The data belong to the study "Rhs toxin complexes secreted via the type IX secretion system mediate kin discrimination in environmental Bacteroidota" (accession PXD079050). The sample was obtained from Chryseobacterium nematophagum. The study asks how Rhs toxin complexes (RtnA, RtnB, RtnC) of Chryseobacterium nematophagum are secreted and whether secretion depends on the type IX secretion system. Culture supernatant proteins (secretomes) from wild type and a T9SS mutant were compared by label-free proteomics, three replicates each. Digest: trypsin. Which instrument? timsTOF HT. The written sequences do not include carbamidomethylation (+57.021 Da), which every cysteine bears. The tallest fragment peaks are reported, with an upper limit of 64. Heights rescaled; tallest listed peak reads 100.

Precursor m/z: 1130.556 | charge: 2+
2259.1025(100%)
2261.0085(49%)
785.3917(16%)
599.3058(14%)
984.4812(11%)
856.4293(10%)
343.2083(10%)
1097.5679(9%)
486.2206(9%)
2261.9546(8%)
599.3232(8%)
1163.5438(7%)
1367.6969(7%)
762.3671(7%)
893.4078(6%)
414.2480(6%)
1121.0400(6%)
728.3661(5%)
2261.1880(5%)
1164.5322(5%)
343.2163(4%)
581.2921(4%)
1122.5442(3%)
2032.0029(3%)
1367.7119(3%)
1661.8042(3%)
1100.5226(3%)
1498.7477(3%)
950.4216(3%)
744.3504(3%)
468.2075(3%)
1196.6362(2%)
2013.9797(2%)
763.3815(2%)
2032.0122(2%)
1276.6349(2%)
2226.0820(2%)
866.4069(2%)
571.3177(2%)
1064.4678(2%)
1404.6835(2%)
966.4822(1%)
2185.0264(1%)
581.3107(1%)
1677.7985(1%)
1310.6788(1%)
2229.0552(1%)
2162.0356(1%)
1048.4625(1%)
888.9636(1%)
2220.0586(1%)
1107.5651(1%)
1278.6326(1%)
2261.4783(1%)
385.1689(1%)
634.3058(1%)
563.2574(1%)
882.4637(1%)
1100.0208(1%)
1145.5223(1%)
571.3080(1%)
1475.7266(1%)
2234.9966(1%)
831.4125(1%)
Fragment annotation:
mz,ion
343.2083,y3 +PAR
414.2480,y4 +A
599.3232,y6 +GQ
728.3661,y7 +E
785.3917,y8 +G
856.4293,y9 +A
984.4812,y10 +Q
1097.5679,y11 +L
1196.6362,y12 +V
1310.6788,y13 +N
1367.6969,y14 +G
1498.7477,y15 +M
831.4125,y16(2+) +Y
2032.0029,y19 +QEI
486.2206,b4
599.3058,b5 +I
762.3671,b6 +Y
893.4078,b7 +M
950.4216,b8 +G
1064.4678,b9 +N
1163.5438,b10 +V
1276.6349,b11 +L
1404.6835,b12 +Q
1475.7266,b13 +A
1661.8042,b15 +GE
966.4822,y10-H2O
2013.9797,y19-H2O
468.2075,b4-H2O
581.2921,b5-H2O
744.3504,b6-H2O
1145.5223,b10-H2O
571.3080,a5
ID: EVQEIYMGNVLQAGEGQAPAR 0.99
Mods: none
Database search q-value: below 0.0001
Protein match: acetyl-CoA C-acetyltransferase (D1632_11825, A0A3M7L8M0)
Position in protein: 47-67
Precursor neutral mass: 2259.097 Da